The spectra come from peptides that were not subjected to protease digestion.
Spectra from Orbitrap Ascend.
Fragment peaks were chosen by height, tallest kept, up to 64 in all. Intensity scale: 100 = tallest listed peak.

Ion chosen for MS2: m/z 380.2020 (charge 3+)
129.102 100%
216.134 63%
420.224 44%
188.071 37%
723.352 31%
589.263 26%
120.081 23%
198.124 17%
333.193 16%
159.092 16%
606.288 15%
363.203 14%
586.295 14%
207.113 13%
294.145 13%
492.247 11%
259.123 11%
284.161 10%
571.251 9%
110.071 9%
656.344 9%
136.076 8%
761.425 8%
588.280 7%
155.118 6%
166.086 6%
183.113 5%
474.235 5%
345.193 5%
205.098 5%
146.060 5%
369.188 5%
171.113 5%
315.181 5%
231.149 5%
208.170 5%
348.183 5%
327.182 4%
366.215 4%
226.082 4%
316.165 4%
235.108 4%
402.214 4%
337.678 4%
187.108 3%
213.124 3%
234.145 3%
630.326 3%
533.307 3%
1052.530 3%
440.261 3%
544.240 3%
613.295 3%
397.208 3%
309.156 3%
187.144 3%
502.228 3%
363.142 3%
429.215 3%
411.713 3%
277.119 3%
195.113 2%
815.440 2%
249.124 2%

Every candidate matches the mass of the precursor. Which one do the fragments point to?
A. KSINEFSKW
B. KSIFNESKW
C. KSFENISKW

The answer is C.

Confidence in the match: almost certain, 99%
Assigned peaks:
b2	216.13
y3	420.22
b5-NH3	589.26
imm. F	120.08
b2-H2O	198.12
y2	333.19
imm. W	159.09
b5	606.29
b3	363.20
int SF-CO	207.11
b4	492.25
b5-H2O	588.28
b4-H2O	474.24
b3-H2O	345.19
y1	205.10
y2-H2O	315.18
y2-NH3	316.17
int SF	235.11
y3-H2O	402.21
y5-NH3	630.33
y4	533.31
int FE	277.12
int FE-CO	249.12